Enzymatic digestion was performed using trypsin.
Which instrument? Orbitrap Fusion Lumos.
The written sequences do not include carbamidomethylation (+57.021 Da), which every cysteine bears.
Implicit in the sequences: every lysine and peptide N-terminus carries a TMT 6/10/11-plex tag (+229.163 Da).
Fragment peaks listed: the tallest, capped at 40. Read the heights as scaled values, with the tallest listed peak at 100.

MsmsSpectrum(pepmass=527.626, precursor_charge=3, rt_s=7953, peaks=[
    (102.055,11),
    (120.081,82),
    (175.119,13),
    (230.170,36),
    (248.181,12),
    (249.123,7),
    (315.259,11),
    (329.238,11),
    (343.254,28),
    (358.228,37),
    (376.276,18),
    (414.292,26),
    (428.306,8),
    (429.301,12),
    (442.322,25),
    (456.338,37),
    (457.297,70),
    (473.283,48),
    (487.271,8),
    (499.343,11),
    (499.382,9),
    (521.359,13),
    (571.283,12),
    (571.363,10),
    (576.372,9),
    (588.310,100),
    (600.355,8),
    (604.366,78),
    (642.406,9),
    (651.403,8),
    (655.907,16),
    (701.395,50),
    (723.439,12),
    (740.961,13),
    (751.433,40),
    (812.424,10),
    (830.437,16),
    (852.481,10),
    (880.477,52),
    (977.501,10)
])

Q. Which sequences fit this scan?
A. QVFFELN[Deamidated]GQLR
Confidence in the match: 99%

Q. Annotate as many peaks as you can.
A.
y1 175.119
y4 473.283
y5 588.310
y6 701.395
y7 830.437
y8 977.501
b1 358.228
b2 457.297
b3 604.366
b4 751.433
b5 880.477
y5-NH3 571.283
y7-H2O 812.424
a2 429.301
a3 576.372
a4 723.439
a5 852.481
immonium E 102.055
immonium F 120.081
whole tag 230.170

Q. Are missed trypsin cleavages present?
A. There are none.

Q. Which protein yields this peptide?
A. pyruvate carboxylase (PC, A0ABI8ASF2), residues 1140 to 1150.